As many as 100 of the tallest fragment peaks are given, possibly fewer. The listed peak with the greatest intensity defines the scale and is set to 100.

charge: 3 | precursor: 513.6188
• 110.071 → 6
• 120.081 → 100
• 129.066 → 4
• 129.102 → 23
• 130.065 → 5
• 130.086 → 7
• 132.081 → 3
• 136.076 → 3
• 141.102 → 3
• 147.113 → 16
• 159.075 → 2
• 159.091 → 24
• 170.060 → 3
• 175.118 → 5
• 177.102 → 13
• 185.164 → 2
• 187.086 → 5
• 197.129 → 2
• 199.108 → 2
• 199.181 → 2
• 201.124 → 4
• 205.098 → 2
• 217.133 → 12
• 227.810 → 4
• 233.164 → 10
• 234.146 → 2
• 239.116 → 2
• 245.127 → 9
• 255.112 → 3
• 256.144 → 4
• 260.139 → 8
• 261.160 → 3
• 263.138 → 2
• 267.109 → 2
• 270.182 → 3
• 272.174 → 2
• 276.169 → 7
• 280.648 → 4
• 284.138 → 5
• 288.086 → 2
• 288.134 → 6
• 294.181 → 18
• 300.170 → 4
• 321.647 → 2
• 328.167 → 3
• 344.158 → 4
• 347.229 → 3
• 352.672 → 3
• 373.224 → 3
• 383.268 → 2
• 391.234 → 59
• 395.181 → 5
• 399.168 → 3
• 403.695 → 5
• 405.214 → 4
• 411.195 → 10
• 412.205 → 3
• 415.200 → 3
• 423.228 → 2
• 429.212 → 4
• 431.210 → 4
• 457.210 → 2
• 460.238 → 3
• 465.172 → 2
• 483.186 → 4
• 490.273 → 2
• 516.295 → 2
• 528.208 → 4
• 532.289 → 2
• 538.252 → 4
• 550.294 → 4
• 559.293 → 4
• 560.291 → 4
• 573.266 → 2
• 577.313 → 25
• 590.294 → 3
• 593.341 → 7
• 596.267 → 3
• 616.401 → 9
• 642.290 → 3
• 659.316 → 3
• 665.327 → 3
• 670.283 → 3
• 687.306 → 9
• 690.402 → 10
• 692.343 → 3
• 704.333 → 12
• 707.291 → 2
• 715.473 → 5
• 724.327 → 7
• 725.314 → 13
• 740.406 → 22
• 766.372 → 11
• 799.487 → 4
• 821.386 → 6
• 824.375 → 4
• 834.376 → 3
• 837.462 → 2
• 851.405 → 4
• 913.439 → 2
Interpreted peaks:
110.071  immonium H
129.102  y1-18
130.086  y1-17
147.113  y1
234.146  y2
239.116  a2
267.109  b2
347.229  y3
403.695  b7-18^2+
465.172  b4-18
483.186  b4
596.267  b5
616.401  y6
707.291  b6-18
715.473  y7
725.314  b6
824.375  b7
Peptide call: HEDTLEVVGLVLSK
Reliability: 0.90
PTMs: none | Elemental formula: C68H115N17O23 | Theoretical neutral mass: 1537.8352 Da | Precursor error: -0.4 ppm | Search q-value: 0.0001 | Source protein: Tumor necrosis factor receptor superfamily member 1A (Tnfrsf1a, P25118) | Taxon: Mus musculus | Order not fixed by the main ion series: H1-E2, D3-T4, G9-V11
Likely interfering peptide: FKEANNFLWPFK (3+), giving b2 276.169, y2 294.181, y3 391.234, b3 405.214, y4 577.313, b5 590.294, y5 690.402, b6 704.333, y6 837.462, b7 851.405

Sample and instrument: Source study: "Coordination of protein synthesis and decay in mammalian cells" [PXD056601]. This sample is of Mus musculus origin. Digestion of the proteins employed trypsin. The mass spectrometer used was Orbitrap Exploris 480, with HCD as the fragmentation method.